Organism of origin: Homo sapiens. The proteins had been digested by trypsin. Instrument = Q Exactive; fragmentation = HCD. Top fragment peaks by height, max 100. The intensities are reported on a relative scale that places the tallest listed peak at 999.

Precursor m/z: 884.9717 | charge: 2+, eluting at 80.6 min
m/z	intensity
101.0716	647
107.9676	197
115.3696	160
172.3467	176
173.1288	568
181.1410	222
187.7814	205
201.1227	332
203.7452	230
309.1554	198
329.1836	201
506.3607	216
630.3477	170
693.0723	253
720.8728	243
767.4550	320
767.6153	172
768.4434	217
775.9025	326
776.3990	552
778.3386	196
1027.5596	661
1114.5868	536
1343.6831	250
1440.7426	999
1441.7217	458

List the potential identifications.
TVQPTQSPYPTQLFR(+6), confident, 99%

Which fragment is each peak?
101.0716 is imm Q; 173.1288 is a2; 181.1410 is y1; 201.1227 is b2; 329.1836 is b3; 720.8728 is y12^2+; 767.4550 is y6; 775.9025 is y13-18^2+; 776.3990 is y13-17^2+; 1027.5596 is y8; 1114.5868 is y9; 1343.6831 is y11; 1440.7426 is y12; 1441.7217 is b13